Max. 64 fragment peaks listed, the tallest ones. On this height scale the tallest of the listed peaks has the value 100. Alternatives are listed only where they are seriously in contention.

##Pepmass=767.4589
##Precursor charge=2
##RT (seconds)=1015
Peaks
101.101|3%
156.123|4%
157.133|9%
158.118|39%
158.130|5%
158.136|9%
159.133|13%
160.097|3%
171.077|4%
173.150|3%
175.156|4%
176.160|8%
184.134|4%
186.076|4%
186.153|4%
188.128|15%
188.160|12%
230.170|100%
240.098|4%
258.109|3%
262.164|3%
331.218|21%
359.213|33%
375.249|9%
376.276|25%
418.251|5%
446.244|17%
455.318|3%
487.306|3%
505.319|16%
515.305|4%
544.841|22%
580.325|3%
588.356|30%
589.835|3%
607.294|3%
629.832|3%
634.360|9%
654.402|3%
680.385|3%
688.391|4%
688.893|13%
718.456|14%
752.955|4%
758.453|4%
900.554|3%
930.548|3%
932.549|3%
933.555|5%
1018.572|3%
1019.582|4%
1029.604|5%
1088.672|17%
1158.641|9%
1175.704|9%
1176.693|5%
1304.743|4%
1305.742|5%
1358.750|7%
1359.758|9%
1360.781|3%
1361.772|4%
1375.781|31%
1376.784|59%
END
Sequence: [+229.1629]-ESPK[+229.1629]EEK[+229.1629] (confidence 0.90)
Mods: a TMT 6/10/11-plex tag on the N-terminus, a TMT 6/10/11-plex tag on K4 and a TMT 6/10/11-plex tag on K7
Molecular formula: C59[13C]12H119N12[15N]3O21
Mass error: +0.9 ppm
Bonds covered: 5 of 6
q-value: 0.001
Protein match: Neurofilament medium polypeptide (Nefm, P08553)
Location: 644-650
Taxon: Mus musculus
Measured neutral mass: 1532.903 Da
Stretches of unproven order: P3-K4
Peaks accounted for: 230.170 [intact tag], 359.213 [b1+], 588.356 [y6++], 376.276 [y1+], 544.841 [y5++], 331.218 [a1+], 446.244 [b2+], 1088.672 [y5+], 505.319 [y2+], 1158.641 [b6+], 634.360 [y3+], 1175.704 [y6+], 1029.604 [b5+], 418.251 [a2+], 758.453 [parent-H2O++], 515.305 [b5++], 487.306 [y2-H2O+], 900.554 [b4+]

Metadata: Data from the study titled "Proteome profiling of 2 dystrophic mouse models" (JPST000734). The sample material stems from Mus musculus. The sample: strain: C57BL/6 background; material: tibialis anterior muscle; health: mixed: healthy and Duchenne muscular dystrophy models; time: 16 weeks of age; multiplexed genotypes: wild type, mdx, mdx52 (3 mice each); fraction: IEF fraction 70. The protease used was trypsin. Instrument used: Q Exactive. Fragmentation used: HCD.